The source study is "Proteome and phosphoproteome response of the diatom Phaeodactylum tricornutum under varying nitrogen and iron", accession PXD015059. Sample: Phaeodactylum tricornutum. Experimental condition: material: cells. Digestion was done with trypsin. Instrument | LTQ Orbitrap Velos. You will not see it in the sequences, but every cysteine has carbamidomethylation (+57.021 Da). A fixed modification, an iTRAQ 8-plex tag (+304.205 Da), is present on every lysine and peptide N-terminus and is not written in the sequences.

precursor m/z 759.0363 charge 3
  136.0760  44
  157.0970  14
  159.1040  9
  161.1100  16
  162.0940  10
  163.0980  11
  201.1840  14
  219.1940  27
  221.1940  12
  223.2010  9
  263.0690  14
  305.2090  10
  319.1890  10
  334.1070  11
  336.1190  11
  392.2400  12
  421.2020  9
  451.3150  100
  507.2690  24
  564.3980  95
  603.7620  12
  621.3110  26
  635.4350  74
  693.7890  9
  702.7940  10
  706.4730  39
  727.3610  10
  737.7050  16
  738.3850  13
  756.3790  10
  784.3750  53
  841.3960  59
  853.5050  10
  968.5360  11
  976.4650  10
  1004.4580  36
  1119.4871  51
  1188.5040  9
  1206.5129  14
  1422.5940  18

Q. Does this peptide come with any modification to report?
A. Yes (oxidation on M12).

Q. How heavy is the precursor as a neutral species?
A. The m/z less the proton mass (1.00728), all multiplied by 3, is 2274.087 Da.

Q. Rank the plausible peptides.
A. SDGGYGYDSTDM(ox)AALK [99%]

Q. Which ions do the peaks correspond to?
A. 451.3150 -> y1; 564.3980 -> y2; 635.4350 -> y3; 841.3960 -> b6; 784.3750 -> b5; 1119.4871 -> b8; 136.0760 -> Y immonium; 706.4730 -> y4; 1004.4580 -> b7; 621.3110 -> b4; 507.2690 -> b2; 1422.5940 -> b11; 737.7050 -> precursor-CH4SO^3; 1206.5129 -> b9; 263.0690 -> internal DM(ox); 392.2400 -> b1; 968.5360 -> y6; 336.1190 -> internal GYD; 334.1070 -> internal DM(ox)A; 305.2090 -> intact tag; 853.5050 -> y5; 976.4650 -> a7; 756.3790 -> a5; 1188.5040 -> b9-H2O

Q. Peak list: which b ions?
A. b1, b2, b4, b5, b6, b7, b8, b9 and b11.

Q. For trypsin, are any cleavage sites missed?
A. Zero missed sites.